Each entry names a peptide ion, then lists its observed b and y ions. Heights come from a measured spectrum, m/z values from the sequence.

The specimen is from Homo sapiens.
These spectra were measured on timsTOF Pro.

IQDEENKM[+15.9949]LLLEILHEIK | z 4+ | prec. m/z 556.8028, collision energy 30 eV
526.298 | 100% y4 / 610.884 | 55% y10++ / 639.382 | 54% y5 / 260.197 | 48% y2 / 752.466 | 47% y6 / 615.262 | 38% b5
559.263 | 37% b9++ / 881.509 | 36% y7 / 994.593 | 32% y8 / 441.258 | 28% y7++ / 748.449 | 27% y12++ / 497.800 | 25% y8++
992.027 | 25% y16++ / 857.400 | 22% b7 / 554.342 | 20% y9++ / 357.177 | 16% b3 / 389.239 | 14% y3 / 1107.677 | 14% y9
486.219 | 13% b4 / 1117.519 | 6% b9 / 1230.604 | 6% b10 / 1004.435 | 5% b8

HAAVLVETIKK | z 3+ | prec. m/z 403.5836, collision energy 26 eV
618.382 | 100% y5 / 209.103 | 59% b2 / 379.209 | 57% b4 / 492.293 | 47% b5 / 489.340 | 44% y4 / 280.140 | 42% b3
275.208 | 25% y2 / 388.292 | 20% y3 / 717.451 | 20% y6 / 591.361 | 14% b6 / 465.305 | 7% y8++

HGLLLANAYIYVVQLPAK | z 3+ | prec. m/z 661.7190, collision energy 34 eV
303.192 | 100% b6++ / 790.457 | 55% b8 / 534.340 | 54% b5 / 533.806 | 50% b10++ / 655.414 | 45% y6 / 719.420 | 42% b7
421.256 | 34% b4 / 556.345 | 33% y5 / 195.088 | 32% b2 / 917.545 | 32% y8 / 395.732 | 31% b8++ / 428.287 | 31% y4
1193.693 | 29% y10 / 1030.630 | 29% y9 / 315.203 | 24% y3 / 754.482 | 21% y7 / 953.520 | 18% b9 / 1066.604 | 14% b10
605.377 | 14% b6

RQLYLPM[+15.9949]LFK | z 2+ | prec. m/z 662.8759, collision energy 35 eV
674.398 | 100% b5 / 285.167 | 76% b2 / 407.265 | 70% y3 / 554.301 | 59% y4 / 294.181 | 58% y2 / 918.487 | 45% b7
398.251 | 42% b3 / 651.353 | 42% y5 / 561.314 | 23% b4 / 1031.571 | 23% b8 / 927.501 | 22% y7 / 1178.639 | 10% b9

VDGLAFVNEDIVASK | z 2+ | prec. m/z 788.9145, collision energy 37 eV
702.382 | 100% b7 / 632.361 | 82% y6 / 761.404 | 73% y7 / 234.145 | 65% y2 / 456.245 | 63% b5 / 974.515 | 58% y9
1121.584 | 57% y10 / 215.103 | 55% b2 / 272.124 | 55% b3 / 404.250 | 54% y4 / 305.182 | 53% y3 / 603.314 | 51% b6
385.208 | 48% b4 / 517.334 | 36% y5 / 1060.495 | 15% b10 / 1192.621 | 15% y11 / 875.447 | 13% y8 / 1173.579 | 11% b11

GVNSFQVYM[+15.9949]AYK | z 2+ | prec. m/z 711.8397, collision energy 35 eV
918.439 | 100% y7 / 528.249 | 52% y4 / 790.380 | 52% y6 / 358.172 | 41% b4 / 691.312 | 40% y5 / 1065.507 | 27% y8
310.176 | 24% y2 / 271.140 | 21% b3 / 895.431 | 21% b8 / 1152.539 | 21% y9 / 381.213 | 19% y3 / 1266.582 | 17% y10
633.299 | 10% b6 / 1276.567 | 10% b11 / 505.241 | 9% b5 / 732.367 | 8% b7

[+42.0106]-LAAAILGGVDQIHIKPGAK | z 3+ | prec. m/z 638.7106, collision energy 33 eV
369.213 | 100% b4 / 716.917 | 57% y14++ / 372.224 | 51% y4 / 660.375 | 51% y13++ / 750.462 | 46% y7 / 773.459 | 45% y15++
298.176 | 44% b3 / 808.978 | 43% y16++ / 613.403 | 35% y6 / 844.496 | 31% y17++ / 603.354 | 28% y11++ / 227.139 | 26% b2
500.319 | 25% y5 / 707.906 | 25% b14++ / 651.364 | 23% b13++ / 1319.743 | 22% y13 / 482.297 | 21% b5 / 631.864 | 21% y12++
553.819 | 20% y10++ / 496.306 | 18% y9++ / 880.015 | 18% y18++ / 991.605 | 17% y9 / 275.171 | 16% y3 / 863.546 | 14% y8
1262.722 | 13% y12 / 1106.632 | 12% y10 / 709.424 | 12% b8 / 595.381 | 10% b6 / 432.277 | 6% y8++ / 1205.700 | 3% y11

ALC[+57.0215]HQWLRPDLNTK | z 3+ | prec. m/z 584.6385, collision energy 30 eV
687.367 | 100% y6 / 533.274 | 85% b8++ / 475.287 | 81% y4 / 784.394 | 79% y12++ / 422.238 | 73% y7++ / 455.224 | 71% b7++
695.856 | 61% b11++ / 635.849 | 58% y10++ / 752.878 | 56% b12++ / 639.314 | 53% b10++ / 704.378 | 51% y11++ / 362.203 | 46% y3
478.780 | 42% y8++ / 909.440 | 42% b7 / 345.159 | 40% b3 / 796.356 | 38% b6 / 956.552 | 38% y8 / 610.277 | 37% b5
840.936 | 37% y13++ / 1270.690 | 31% y10 / 248.160 | 29% y2 / 482.218 | 21% b4 / 1277.621 | 15% b10 / 843.468 | 11% y7
1142.632 | 8% y9

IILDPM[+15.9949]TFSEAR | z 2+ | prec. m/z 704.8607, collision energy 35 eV
954.435 | 100% y8 / 462.231 | 78% y4 / 857.382 | 74% y7 / 455.286 | 64% b4 / 246.156 | 60% y2 / 227.175 | 57% b2
800.422 | 53% b7 / 340.259 | 51% b3 / 609.299 | 47% y5 / 552.339 | 43% b5 / 375.199 | 31% y3 / 1182.546 | 29% y10
710.347 | 24% y6 / 1069.462 | 11% y9

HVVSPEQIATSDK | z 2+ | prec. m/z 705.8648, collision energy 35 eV
521.257 | 100% y5 / 237.135 | 93% b2 / 649.330 | 66% b6 / 450.219 | 64% y4 / 423.235 | 64% b4 / 1174.595 | 41% y11
336.203 | 38% b3 / 1075.527 | 27% y10 / 891.442 | 23% y8 / 262.140 | 23% y2 / 762.399 | 20% y7 / 777.389 | 20% b7
988.495 | 20% y9 / 349.172 | 19% y3 / 634.341 | 18% y6 / 890.473 | 15% b8 / 961.510 | 11% b9 / 1273.663 | 10% y12
1264.617 | 6% b12 / 1062.558 | 4% b10